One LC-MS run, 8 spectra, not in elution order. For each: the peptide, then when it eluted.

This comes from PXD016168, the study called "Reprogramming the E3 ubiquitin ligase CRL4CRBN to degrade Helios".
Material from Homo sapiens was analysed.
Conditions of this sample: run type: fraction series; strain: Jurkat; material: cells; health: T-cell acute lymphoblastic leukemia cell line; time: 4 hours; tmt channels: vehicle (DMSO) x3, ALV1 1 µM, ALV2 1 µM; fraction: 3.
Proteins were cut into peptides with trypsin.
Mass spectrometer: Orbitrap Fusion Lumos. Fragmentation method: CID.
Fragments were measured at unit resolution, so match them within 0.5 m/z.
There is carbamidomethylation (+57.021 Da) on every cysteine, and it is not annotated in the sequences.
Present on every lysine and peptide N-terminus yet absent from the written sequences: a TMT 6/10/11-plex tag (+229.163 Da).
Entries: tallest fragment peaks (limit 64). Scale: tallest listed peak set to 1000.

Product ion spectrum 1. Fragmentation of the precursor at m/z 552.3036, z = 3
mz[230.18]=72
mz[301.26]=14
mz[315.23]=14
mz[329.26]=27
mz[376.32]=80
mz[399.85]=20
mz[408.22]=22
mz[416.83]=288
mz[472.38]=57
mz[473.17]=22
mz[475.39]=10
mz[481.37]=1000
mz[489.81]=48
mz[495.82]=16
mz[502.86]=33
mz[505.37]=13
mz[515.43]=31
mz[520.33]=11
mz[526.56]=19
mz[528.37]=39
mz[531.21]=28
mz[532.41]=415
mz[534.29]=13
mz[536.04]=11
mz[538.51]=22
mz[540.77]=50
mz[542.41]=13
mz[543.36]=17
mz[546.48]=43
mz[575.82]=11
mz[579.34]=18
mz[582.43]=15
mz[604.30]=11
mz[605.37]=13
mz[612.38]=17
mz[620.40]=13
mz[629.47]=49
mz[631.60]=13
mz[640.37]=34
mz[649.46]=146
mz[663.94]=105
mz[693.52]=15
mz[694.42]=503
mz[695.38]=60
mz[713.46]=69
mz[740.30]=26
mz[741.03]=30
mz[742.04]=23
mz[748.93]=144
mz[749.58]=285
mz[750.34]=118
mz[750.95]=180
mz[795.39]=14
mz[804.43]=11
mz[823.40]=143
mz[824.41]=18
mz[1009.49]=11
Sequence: VSYDEWNRK
Confidence: 99%
Fragment annotation:
- 481.37: y5++
- 694.42: b4+
- 532.41: y2+
- 416.83: y4++
- 823.40: b5+
- 663.94: y8++
- 376.32: y1+
- 695.38: b4+ iso1
- 472.38: y5-H2O++
- 629.47: y3-NH3+
- 546.48: prec-H2O+++
- 640.37: b8++
- 515.43: y2-NH3+
- 329.26: b1+
- 824.41: b5+ iso1
Elution time: 41.9 minutes

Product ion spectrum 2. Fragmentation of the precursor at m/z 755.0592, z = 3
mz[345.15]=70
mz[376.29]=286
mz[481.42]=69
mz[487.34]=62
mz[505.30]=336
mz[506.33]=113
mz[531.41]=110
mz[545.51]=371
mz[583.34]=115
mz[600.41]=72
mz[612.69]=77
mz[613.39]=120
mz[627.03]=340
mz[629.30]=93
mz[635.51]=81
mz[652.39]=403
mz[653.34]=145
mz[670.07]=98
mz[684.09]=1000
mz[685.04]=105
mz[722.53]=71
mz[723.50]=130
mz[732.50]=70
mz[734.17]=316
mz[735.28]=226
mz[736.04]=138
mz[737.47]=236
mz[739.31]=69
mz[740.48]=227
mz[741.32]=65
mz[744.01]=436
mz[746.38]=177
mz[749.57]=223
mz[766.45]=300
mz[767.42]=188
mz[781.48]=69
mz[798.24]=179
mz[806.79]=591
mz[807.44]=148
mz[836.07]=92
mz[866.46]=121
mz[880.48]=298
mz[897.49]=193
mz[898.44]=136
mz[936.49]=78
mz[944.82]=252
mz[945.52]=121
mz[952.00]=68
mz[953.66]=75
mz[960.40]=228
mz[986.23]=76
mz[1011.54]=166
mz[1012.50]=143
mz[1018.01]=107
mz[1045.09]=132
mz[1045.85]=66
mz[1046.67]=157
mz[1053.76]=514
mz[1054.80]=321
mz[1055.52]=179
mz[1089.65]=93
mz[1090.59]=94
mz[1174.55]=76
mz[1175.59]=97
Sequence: DRVPTYQYNMNFEK
Confidence: 99%
Fragment annotation:
- 684.09: b9++
- 806.79: b11++
- 652.39: y3+
- 545.51: b7++
- 627.03: b8++
- 505.30: y2+
- 766.45: y4+
- 376.29: y1+
- 740.48: b10-H2O++
- 749.57: b10++
- 897.49: y5+
- 767.42: y4+ iso1
- 1011.54: y6+
- 653.34: y3+ iso1
- 898.44: y5+ iso1
- 583.34: b3-NH3+
- 506.33: y2+ iso1
- 1089.65: b7+
- 1174.55: y7+
- 600.41: b3+
- 345.15: b1+
- 481.42: b6++
- 781.48: b5-NH3+
- 487.34: y2-H2O+
Elution time: 84.7 minutes

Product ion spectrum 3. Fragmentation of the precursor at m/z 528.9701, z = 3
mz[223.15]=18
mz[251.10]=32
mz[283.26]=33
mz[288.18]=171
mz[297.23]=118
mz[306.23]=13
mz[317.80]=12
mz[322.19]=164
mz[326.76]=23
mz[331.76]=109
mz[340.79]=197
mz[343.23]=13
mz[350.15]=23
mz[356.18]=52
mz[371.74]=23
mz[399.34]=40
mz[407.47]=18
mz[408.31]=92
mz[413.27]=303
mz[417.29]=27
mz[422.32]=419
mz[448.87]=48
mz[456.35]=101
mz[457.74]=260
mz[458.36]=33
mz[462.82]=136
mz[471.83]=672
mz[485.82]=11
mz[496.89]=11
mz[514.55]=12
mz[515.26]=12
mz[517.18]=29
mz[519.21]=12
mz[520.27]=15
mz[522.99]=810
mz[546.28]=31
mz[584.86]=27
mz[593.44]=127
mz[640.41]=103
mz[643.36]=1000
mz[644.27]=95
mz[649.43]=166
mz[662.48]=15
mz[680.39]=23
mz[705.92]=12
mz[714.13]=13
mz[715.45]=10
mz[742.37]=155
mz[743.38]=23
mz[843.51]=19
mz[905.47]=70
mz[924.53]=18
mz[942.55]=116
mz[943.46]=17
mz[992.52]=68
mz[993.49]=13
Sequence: ILHSYVPEEIR
Confidence: 99%
Fragment annotation:
- 643.36: y5+
- 522.99: prec-H2O+++
- 471.83: b6++
- 422.32: b5++
- 413.27: b5-H2O++
- 340.79: b4++
- 288.18: y2+
- 649.43: b9++
- 322.19: y5++
- 742.37: y6+
- 462.82: b6-H2O++
- 593.44: b3+
- 297.23: b3++
- 942.55: b6+
- 640.41: b9-H2O++
- 456.35: b2+
- 644.27: y5+ iso1
- 905.47: y7+
- 992.52: y8+
- 399.34: y3-H2O+
- 546.28: y4+
- 584.86: b8++
- 417.29: y3+
- 743.38: y6+ iso1
- 371.74: y6++
- 680.39: b4+
- 843.51: b5+
- 943.46: b6+ iso1
- 993.49: y8+ iso1
Elution time: 73.6 minutes

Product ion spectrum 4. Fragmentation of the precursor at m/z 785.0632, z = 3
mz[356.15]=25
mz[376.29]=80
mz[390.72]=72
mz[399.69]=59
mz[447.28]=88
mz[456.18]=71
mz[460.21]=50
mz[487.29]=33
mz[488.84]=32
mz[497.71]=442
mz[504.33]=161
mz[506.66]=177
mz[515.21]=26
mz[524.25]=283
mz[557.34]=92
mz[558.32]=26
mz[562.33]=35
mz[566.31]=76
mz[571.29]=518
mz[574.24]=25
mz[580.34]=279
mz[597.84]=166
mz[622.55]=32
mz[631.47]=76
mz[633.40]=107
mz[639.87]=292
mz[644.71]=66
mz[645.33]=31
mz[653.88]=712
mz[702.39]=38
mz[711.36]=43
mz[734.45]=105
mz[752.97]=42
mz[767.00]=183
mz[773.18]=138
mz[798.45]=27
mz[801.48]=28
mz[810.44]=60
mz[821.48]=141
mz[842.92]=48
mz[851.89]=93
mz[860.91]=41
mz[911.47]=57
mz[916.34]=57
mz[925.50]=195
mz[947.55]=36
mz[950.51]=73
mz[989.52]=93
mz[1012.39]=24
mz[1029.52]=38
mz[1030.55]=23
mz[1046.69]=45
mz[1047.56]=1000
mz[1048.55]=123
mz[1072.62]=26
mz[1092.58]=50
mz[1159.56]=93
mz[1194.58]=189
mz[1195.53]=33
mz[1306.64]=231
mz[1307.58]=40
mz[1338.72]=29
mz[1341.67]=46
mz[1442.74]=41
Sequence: DDNHSLTFFPESTEQK
Confidence: 99%
Fragment annotation:
- 1047.56: y7+
- 653.88: b9++
- 571.29: b8-H2O++
- 497.71: b7-H2O++
- 524.25: y7++
- 580.34: b8++
- 1306.64: b9+
- 925.50: b14++
- 1194.58: y8+
- 767.00: b11++
- 506.66: b7++
- 597.84: y8++
- 504.33: y2+
- 821.48: y5+
- 1048.55: y7+ iso1
- 633.40: y3+
- 734.45: y4+
- 989.52: b15++
- 1159.56: b8+
- 851.89: b13-H2O++
- 557.34: b3-NH3+
- 447.28: b6-H2O++
- 376.29: y1+
- 950.51: y6+
- 456.18: b6++
- 810.44: b12++
- 399.69: b5++
- 911.47: b6+
- 460.21: b2+
- 1341.67: y9+
- 711.36: b4+
- 1442.74: y10+
- 860.91: b13++
- 1307.58: b9+ iso1
- 1029.52: y7-H2O+
- 702.39: b10++
- 947.55: y14++
- 1195.53: y8+ iso1
- 487.29: y2-NH3+
- 801.48: b12-H2O++
- 798.45: b5+
- 558.32: b3-NH3+ iso1
- 356.15: b4++
- 574.24: b3+
- 1012.39: b7+
Elution time: 82.0 minutes

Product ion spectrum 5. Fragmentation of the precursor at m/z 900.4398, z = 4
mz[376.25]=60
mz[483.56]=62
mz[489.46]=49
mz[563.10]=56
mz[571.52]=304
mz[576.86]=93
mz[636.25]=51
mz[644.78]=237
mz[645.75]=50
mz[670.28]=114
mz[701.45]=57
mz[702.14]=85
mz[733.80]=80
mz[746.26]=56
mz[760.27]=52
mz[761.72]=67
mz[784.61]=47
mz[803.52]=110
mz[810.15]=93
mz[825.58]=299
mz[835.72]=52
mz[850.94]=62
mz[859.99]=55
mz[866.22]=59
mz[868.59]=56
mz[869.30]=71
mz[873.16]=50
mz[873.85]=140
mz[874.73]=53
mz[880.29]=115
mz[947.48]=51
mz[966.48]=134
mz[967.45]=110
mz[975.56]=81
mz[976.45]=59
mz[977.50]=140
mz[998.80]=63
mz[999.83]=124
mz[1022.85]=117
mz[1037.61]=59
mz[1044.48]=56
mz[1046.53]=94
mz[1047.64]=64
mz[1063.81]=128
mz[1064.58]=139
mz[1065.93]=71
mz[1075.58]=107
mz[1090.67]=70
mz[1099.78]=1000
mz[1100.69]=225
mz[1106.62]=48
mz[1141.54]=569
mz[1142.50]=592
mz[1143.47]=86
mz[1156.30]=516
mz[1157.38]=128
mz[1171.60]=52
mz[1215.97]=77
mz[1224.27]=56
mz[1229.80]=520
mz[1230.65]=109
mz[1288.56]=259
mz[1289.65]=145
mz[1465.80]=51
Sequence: NMVTQYWPDREPPPGEAIFPFNIHENDR
Confidence: 99%
Fragment annotation:
- 1099.78: b17++
- 1142.50: b27+++
- 1141.54: y9+
- 1229.80: b19++
- 1156.30: b18++
- 571.52: y9++
- 825.58: b11++
- 1288.56: y10+
- 644.78: y10++ or y17-H2O+++
- 1289.65: y10+ iso1
- 873.85: b12++
- 966.48: b6+
- 1063.81: b16++
- 999.83: b15++
- 1022.85: b24+++
- 880.29: y7-NH3+
- 670.28: y5+
- 803.52: b5+
- 576.86: b7++
- 975.56: y17++ or y24+++
- 1090.67: b17-H2O++
- 701.45: y11++
- 1044.48: y8+
- 1224.27: y21++
Elution time: 177.9 minutes

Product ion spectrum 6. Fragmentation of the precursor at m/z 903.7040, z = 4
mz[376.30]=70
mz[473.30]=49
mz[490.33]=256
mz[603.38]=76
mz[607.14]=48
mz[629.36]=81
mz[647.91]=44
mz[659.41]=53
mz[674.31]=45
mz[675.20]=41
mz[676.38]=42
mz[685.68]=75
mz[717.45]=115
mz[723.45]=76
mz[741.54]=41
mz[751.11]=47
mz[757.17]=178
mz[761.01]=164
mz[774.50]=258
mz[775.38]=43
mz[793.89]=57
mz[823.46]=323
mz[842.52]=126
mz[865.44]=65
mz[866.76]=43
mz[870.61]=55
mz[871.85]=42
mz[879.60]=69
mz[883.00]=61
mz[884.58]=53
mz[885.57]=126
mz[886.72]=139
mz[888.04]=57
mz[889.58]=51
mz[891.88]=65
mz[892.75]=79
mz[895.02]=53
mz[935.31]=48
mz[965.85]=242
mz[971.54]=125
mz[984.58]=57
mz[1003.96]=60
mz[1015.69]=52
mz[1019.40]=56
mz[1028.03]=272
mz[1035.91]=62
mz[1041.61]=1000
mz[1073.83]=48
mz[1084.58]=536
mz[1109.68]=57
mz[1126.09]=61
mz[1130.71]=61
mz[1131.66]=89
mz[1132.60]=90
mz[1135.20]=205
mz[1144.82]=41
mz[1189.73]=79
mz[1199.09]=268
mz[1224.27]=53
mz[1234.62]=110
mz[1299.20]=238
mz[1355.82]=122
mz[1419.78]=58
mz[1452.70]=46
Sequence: NSCISEEERDAYEELLTQAEIQGNINK
Confidence: 99%
Fragment annotation:
- 1084.58: b16++
- 1028.03: b15++
- 1199.09: b18++
- 774.50: y5+
- 490.33: y2+
- 1299.20: b20++
- 1135.20: b17++
- 761.01: b11++
- 842.52: b12++
- 885.57: y6-NH3+
- 971.54: b14++
- 1355.82: b21++
- 717.45: y4+
- 1234.62: b19++
- 603.38: y3+
- 376.30: y1+
- 1419.78: b22++
- 884.58: y6-H2O+
- 1015.69: y7+
- 473.30: y2-NH3+
- 775.38: y5+ iso1
- 1144.82: y8+
Elution time: 184.0 minutes

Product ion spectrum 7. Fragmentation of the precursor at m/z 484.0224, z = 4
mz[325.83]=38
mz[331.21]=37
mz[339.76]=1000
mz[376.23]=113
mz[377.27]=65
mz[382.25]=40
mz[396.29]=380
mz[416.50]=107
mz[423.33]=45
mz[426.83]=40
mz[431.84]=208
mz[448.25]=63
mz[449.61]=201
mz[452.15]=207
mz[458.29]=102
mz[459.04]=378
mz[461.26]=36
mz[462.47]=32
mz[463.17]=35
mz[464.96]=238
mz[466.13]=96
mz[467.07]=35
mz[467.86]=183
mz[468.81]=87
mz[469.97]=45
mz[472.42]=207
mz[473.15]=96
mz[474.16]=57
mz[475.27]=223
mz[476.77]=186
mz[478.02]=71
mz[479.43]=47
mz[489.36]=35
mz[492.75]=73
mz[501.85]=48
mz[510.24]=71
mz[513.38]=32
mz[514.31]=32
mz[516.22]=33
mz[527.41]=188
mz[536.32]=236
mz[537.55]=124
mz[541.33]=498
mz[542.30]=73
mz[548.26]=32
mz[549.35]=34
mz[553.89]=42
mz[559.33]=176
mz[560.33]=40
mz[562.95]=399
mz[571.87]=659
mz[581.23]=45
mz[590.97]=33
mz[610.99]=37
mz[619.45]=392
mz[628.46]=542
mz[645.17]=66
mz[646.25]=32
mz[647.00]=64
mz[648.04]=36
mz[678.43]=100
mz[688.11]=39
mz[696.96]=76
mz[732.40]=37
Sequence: TPIHLASACGHTAVLR
Confidence: 99%
Fragment annotation:
- 339.76: b4++
- 571.87: y11++
- 628.46: y12++
- 541.33: b3+
- 619.45: b10++
- 396.29: b5++
- 536.32: y10++
- 475.27: b7++
- 431.84: b6++
- 559.33: y5+
- 458.29: y4+
- 678.43: b4+
- 560.33: y5+ iso1
- 331.21: b1+
- 513.38: a3+
Elution time: 39.3 minutes

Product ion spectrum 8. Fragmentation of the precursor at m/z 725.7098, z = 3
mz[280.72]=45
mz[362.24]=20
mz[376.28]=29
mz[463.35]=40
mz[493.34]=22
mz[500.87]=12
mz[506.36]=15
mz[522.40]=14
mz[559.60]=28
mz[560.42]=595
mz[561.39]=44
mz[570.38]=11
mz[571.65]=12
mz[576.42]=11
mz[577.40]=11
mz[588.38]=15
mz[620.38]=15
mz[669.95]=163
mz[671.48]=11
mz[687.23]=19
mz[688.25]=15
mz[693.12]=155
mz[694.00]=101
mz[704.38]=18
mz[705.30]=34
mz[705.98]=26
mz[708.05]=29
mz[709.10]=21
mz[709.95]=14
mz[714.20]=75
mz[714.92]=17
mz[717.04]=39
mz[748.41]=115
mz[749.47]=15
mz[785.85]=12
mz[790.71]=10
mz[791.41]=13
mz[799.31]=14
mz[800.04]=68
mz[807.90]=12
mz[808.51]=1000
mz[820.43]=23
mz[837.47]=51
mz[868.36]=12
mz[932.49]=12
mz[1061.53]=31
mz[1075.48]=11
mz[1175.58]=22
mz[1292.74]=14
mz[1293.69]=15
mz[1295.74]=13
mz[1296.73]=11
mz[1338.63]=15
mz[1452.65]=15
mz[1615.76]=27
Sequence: IYNQPSENYNYPSK
Confidence: 99%
Fragment annotation:
- 808.51: b11++
- 560.42: y3+
- 669.95: b9++
- 748.41: b4+
- 714.20: y10++
- 837.47: y5+
- 280.72: y3++
- 561.39: y3+ iso1
- 463.35: y2+
- 1061.53: b7+
- 376.28: y1+
- 1615.76: b11+
- 820.43: y5-NH3+
- 1175.58: b8+
- 620.38: b3+
- 506.36: b2+
- 1452.65: b10+
- 1338.63: b9+
- 749.47: b4+ iso1
Elution time: 65.0 minutes